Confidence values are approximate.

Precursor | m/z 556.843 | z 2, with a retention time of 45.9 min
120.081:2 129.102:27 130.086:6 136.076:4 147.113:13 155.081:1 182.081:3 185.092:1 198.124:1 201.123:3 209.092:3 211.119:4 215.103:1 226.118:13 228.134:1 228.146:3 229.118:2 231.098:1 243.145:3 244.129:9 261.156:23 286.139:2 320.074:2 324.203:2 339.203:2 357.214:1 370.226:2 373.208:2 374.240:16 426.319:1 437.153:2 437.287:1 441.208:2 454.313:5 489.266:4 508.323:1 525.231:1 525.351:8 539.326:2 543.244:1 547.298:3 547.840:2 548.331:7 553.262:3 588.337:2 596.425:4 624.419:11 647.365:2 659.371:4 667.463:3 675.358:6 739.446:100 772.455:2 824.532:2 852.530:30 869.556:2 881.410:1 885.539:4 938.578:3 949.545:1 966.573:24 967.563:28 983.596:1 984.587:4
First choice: ARIIAVDINK, secure, 99%
Mods: none | Formula: C49H89N15O14 | Explained intensity: 78% | Backbone bonds with an ion: 8 of 9 | Neutral mass: 1111.671 Da
Identified fragments:
120.081 2 none
129.102 27 y1-H2O
130.086 6 y1-NH3
136.076 4 none
147.113 13 y1
155.081 1 none
182.081 3 none
185.092 1 none
198.124 1 none
201.123 3 internal-DI-CO
209.092 3 none
211.119 4 b2-NH3
215.103 1 internal-VD
226.118 13 none
228.134 1 internal-IN
228.146 3 b2
229.118 2 internal-DI
231.098 1 none
243.145 3 y2-H2O
244.129 9 y2-NH3
261.156 23 y2
286.139 2 internal-AVD
320.074 2 none
324.203 2 b3-NH3
339.203 2 none
357.214 1 y3-NH3
370.226 2 b7(2+)
373.208 2 none
374.240 16 y3
426.319 1 a4
437.153 2 none
437.287 1 b4-NH3
441.208 2 none
454.313 5 b4
489.266 4 y4
508.323 1 b5-NH3
525.231 1 none
525.351 8 b5
539.326 2 none
543.244 1 none
547.298 3 none
547.840 2 p-H2O(2+)
548.331 7 p-NH3(2+)
553.262 3 none
588.337 2 y5
596.425 4 a6
624.419 11 b6
647.365 2 none
659.371 4 y6
667.463 3 none
675.358 6 none
739.446 100 b7
772.455 2 y7
824.532 2 a8
852.530 30 b8
869.556 2 none
881.410 1 none
885.539 4 y8
938.578 3 a9
949.545 1 b9-NH3
966.573 24 b9
967.563 28 none
983.596 1 none
984.587 4 none

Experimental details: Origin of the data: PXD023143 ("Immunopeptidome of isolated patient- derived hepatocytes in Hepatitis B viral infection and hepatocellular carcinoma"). Source organism: Homo sapiens. Which protease was used? None; the peptides were measured undigested. Run on Orbitrap Fusion Lumos, fragmented with HCD.